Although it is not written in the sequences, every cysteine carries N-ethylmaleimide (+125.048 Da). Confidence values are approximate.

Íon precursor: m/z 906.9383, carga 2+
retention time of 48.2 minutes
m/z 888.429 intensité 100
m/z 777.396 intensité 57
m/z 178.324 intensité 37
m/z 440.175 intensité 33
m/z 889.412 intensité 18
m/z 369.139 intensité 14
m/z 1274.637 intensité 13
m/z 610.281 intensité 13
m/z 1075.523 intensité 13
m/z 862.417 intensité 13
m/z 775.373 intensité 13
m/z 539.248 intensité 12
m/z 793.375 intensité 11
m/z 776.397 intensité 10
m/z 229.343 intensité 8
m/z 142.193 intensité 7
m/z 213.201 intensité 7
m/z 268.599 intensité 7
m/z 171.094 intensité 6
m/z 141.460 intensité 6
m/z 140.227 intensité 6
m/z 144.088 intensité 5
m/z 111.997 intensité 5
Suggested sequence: [Gln->pyro-Glu]-QQEAVAQSVQLNGASDGK, 0.90
Modifications: cyclisation to pyroglutamate on the N-terminus | Formula: C74H121N23O30 | Mass error: -1.6 ppm | Explained intensity: 24% | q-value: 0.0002 | Observed mass: 1811.862 Da | Residues the ladder does not order: Q1-E3, S8-K18
Explained peaks:
m/z 888.429 intensité 100 (unknown)
m/z 777.396 intensité 57 (unknown)
m/z 178.324 intensité 37 (unknown)
m/z 440.175 intensité 33 (b4+)
m/z 889.412 intensité 18 (unknown)
m/z 369.139 intensité 14 (b3+)
m/z 1274.637 intensité 13 (y13+)
m/z 610.281 intensité 13 (b6+)
m/z 1075.523 intensité 13 (y11+)
m/z 862.417 intensité 13 (unknown)
m/z 775.373 intensité 13 (unknown)
m/z 539.248 intensité 12 (b5+)
m/z 793.375 intensité 11 (unknown)
m/z 776.397 intensité 10 (unknown)
m/z 229.343 intensité 8 (unknown)
m/z 142.193 intensité 7 (unknown)
m/z 213.201 intensité 7 (unknown)
m/z 268.599 intensité 7 (unknown)
m/z 171.094 intensité 6 (unknown)
m/z 141.460 intensité 6 (unknown)
m/z 140.227 intensité 6 (unknown)
m/z 144.088 intensité 5 (unknown)
m/z 111.997 intensité 5 (unknown)

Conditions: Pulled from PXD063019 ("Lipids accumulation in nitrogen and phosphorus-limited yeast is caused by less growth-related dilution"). The study covers Yarrowia lipolytica and Rhodotorula toruloides. Sample conditions: strain: IFO0880; material: cells; method: label-free data-dependent acquisition, Orbitrap Fusion Lumos. Protease for the digest: trypsin. Fragmentation method: HCD.